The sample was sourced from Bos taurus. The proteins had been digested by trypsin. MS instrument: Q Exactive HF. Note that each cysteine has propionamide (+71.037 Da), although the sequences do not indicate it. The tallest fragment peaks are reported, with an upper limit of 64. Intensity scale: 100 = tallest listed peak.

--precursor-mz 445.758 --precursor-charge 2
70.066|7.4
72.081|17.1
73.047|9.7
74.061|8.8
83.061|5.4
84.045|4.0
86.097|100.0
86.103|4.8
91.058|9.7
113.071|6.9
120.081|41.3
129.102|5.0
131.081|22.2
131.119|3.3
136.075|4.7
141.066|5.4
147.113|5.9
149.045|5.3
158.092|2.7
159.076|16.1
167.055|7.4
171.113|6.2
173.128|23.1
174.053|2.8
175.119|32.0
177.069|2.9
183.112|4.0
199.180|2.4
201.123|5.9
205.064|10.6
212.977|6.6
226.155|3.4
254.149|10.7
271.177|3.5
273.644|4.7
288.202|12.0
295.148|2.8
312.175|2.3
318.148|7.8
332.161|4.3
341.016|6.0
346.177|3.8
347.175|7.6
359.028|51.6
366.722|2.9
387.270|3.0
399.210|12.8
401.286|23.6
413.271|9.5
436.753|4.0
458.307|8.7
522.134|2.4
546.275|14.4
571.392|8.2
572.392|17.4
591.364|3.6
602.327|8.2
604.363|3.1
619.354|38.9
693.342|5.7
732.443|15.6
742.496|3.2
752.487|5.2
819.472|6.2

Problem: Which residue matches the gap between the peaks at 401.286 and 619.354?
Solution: The two peaks differ by 218.068; this matches tryptophan (W) with dioxidation, residue mass 218.069.

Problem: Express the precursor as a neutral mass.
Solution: With 1.00728 as the proton mass, (m/z − 1.00728) × 2 = 889.501 Da.

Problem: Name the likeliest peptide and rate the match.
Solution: {"ASIW[+31.9898]LLR": "90%"}

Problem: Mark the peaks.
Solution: 175.12 [y1], 288.20 [y2], 401.29 [y3], 619.35 [y4], 732.44 [y5], 366.72 [y5(2+)], 819.47 [y6], 159.08 [b2], 158.09 [y1-NH3], 271.18 [y2-NH3], 602.33 [y4-NH3], 141.07 [b2-H2O], 254.15 [b3-H2O], 131.08 [a2], 436.75 [parent-H2O(2+)], 173.13 [int. SI-CO], 183.11 [int. SI-H2O], 201.12 [int. SI], 332.16 [int. IW[+31.9898]], 86.10 [immonium L/I]

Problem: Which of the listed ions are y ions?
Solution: y1, y2, y3, y4, y5 and y6.

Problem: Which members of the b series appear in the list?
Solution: b2.